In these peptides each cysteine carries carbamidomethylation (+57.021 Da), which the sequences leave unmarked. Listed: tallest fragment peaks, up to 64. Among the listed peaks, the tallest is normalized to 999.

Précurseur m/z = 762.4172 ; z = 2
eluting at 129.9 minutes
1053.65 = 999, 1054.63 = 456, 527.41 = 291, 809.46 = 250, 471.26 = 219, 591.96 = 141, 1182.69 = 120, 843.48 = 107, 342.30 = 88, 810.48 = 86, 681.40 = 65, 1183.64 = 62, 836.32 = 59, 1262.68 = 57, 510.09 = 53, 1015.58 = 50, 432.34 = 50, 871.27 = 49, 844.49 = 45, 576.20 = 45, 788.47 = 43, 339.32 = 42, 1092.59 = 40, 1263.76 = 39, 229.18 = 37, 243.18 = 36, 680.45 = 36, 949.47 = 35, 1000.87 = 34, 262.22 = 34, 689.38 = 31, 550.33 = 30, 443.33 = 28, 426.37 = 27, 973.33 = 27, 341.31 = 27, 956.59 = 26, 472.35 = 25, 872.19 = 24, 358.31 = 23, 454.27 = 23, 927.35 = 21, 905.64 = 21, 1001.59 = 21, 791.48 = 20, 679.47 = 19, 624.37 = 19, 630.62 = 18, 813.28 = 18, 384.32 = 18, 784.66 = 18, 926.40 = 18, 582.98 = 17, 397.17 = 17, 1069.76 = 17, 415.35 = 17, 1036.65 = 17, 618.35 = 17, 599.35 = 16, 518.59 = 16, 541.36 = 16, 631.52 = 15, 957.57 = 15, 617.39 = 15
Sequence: DLLEPLQPWGISR
Estimated confidence: firm, 99%
Calculated mass: 1522.8144 Da
Share of listed intensity explained: 77%
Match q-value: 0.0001
Observed mass: 1522.820 Da
Stretches of unproven order: D1-L2, G10-I11, S12-R13
Fragment assignments:
- b2, 229.18
- y2, 262.22
- b3, 342.30
- y4, 432.34
- a4, 443.33
- b4-NH3, 454.27
- b4, 471.26
- b4 iso1, 472.35
- y9++, 527.41
- b5-H2O, 550.33
- y10++, 591.96
- y5, 618.35
- b6, 681.40
- b7-H2O, 791.48
- b7, 809.46
- b7 iso1, 810.48
- y7, 843.48
- y7 iso1, 844.49
- y8, 956.59
- y8 iso1, 957.57
- y9, 1053.65
- y9 iso1, 1054.63
- b9, 1092.59
- y10, 1182.69
- y10 iso1, 1183.64
- b11, 1262.68
- b11 iso1, 1263.76

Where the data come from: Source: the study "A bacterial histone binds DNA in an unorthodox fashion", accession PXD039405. Recorded for this sample: organism: Bdellovibrio bacteriovorus; material: cells; extract: sucrose gradient top fraction (soluble cytosolic proteins); method: LTQ Orbitrap Velos, CID, 120 min stepped gradient. The protease here was trypsin. Note that fragmentation was by CID. MS2 resolution: low (0.5 m/z tolerance).